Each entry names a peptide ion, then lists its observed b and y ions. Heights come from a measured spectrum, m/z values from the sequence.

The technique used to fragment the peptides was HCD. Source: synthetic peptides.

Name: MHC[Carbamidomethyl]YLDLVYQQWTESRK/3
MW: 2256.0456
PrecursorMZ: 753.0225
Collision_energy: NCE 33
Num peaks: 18
147.113 470 y1
269.107 922 b2
390.246 234 y3
429.137 283 b3
519.289 180 y4
620.336 699 y5
705.285 166 b5
806.416 999 y6
820.312 616 b6
914.965 151 y14++
933.396 791 b7
934.474 839 y7
994.980 186 y15++
1032.464 622 b8
1062.533 597 y8
1063.510 221 y16++
1195.527 82 b9
1225.596 608 y9

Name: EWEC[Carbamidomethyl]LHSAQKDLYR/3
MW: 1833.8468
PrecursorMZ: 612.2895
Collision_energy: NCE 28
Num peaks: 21
175.119 59 y1
316.129 67 b2
338.182 45 y2
347.698 53 y5++
411.727 16 y6++
445.172 15 b3
447.246 43 y7++
451.266 122 y3
490.762 239 y8++
559.291 436 y9++
566.293 228 y4
615.833 319 y10++
692.801 13 b11++
694.388 123 y5
695.848 661 y11++
760.370 999 y12++
822.447 51 y6
853.409 62 y13++
893.484 50 y7
980.516 92 y8
1117.575 21 y9

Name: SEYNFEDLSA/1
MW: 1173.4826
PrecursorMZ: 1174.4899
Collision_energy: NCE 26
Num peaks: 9
217.082 224 b2
380.145 240 b3
494.188 486 b4
641.257 999 b5
681.309 150 y6
770.299 311 b6
885.326 657 b7
998.410 453 b8
1085.442 245 b9

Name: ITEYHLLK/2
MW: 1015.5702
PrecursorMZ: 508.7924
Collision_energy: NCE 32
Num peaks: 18
147.113 170 y1
215.139 206 b2
255.674 5 y4++
260.197 84 y2
322.656 8 b5++
337.205 24 y5++
344.182 19 b3
373.281 116 y3
379.198 5 b6++
401.727 21 y6++
452.250 240 y7++
510.340 194 y4
644.304 344 b5
673.403 355 y5
757.388 255 b6
802.446 605 y6
870.472 21 b7
903.493 999 y7

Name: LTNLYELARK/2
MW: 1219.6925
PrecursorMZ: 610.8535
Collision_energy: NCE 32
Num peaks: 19
147.113 45 y1
215.139 204 b2
303.214 55 y2
329.182 401 b3
374.251 103 y3
390.224 46 y6++
442.266 111 b4
446.766 59 y7++
487.335 192 y4
503.788 297 y8++
537.801 17 b9++
554.311 336 y9++
616.378 476 y5
734.372 10 b6
779.441 999 y6
892.525 271 y7
1006.568 442 y8
1074.594 21 b9
1107.616 98 y9

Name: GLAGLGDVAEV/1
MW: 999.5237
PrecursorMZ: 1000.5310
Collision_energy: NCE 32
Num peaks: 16
171.113 440 b2
242.150 359 b3
247.129 101 y2
299.171 999 b4
318.166 141 y3
412.255 682 b5
417.234 56 y4
469.277 273 b6
584.304 766 b7
589.283 66 y6
683.372 605 b8
702.367 48 y7
754.409 244 b9
759.388 112 y8
830.425 60 y9
883.452 141 b10

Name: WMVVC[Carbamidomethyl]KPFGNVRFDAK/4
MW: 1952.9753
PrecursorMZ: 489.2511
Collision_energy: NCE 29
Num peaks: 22
147.113 254 y1
218.150 820 y2
318.127 149 b2
384.205 123 y10+++
417.195 50 b3
453.743 53 y8++
480.245 210 y4
480.247 210 y12+++
513.270 276 y13+++
527.277 112 y9++
546.292 534 y14+++
575.804 999 y10++
589.973 420 y15+++
639.851 237 y11++
719.867 326 y12++
735.415 38 y6
769.401 277 y13++
804.390 26 b6
818.935 51 y14++
906.479 69 y8
1053.548 41 y9
1150.600 152 y10

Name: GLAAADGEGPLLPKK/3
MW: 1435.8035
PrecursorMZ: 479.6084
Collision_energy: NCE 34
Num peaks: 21
147.113 324 y1
171.113 636 b2
242.150 283 b3
275.208 78 y2
313.187 36 b4
348.244 61 y6++
372.261 999 y3
376.755 66 y7++
469.787 112 y9++
485.345 147 y4
499.251 37 b6
527.301 123 y10++
562.819 219 y11++
598.338 168 y12++
633.856 128 y13++
695.481 129 y6
752.503 297 y7
881.545 55 y8
938.567 160 y9
1053.594 155 y10
1124.631 60 y11

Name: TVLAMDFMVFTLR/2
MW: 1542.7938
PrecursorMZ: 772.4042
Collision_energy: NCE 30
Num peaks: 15
175.119 234 y1
201.123 983 b2
288.203 76 y2
314.207 504 b3
385.245 195 b4
389.251 62 y3
536.319 249 y4
631.312 79 b6
635.388 313 y5
766.428 274 y6
913.496 743 y7
1028.523 792 y8
1159.564 999 y9
1230.601 848 y10
1343.685 611 y11

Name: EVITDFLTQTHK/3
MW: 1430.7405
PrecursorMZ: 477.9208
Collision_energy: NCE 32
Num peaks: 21
147.113 101 y1
193.113 3 y3++
229.118 134 b2
284.172 225 y2
307.666 58 y5++
342.202 13 b3
364.208 84 y6++
385.219 221 y3
437.743 391 y7++
443.250 7 b4
495.256 327 y8++
513.278 163 y4
545.780 666 y9++
558.277 19 b5
602.322 108 y10++
614.326 999 y5
705.345 6 b6
727.410 472 y6
874.478 301 y7
989.505 242 y8
1090.553 115 y9

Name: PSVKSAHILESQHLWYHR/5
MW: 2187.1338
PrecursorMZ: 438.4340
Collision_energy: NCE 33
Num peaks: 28
156.593 60 y2++
175.119 612 y1
185.092 201 b2
284.160 26 b3
304.493 72 y6+++
312.178 450 y2
331.164 51 y4++
354.195 317 b7++
387.706 83 y5++
410.737 242 b8++
456.235 334 y6++
467.279 97 b9++
472.253 42 b13+++
475.241 577 y3
531.801 97 b10++
540.279 94 y12+++
563.781 199 y8++
575.317 40 b11++
628.302 251 y9++
635.667 103 y15+++
639.346 92 b12++
661.320 999 y4
684.844 270 y10++
707.383 159 b7
741.386 144 y11++
774.405 501 y5
820.468 46 b8
911.464 181 y6

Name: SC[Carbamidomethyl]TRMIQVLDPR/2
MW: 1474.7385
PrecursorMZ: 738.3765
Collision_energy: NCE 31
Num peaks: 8
175.119 62 y1
272.172 999 y2
505.219 7 b4
727.410 5 y6
976.470 5 b8
1089.554 7 b9
1204.581 730 b10
1301.634 5 b11

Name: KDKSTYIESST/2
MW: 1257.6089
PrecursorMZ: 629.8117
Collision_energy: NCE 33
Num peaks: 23
120.066 680 y1
207.098 823 y2
244.129 211 b2
294.130 215 y3
362.187 103 b6++
372.224 215 b3
418.729 120 b7++
423.172 130 y4
459.256 109 b4
483.251 181 b8++
508.251 30 y9++
526.767 237 b9++
536.256 31 y5
560.304 199 b5
570.283 102 b10++
699.320 57 y6
723.367 590 b6
836.451 999 b7
965.494 796 b8
1015.494 47 y9
1052.526 401 b9
1130.521 70 y10
1139.558 92 b10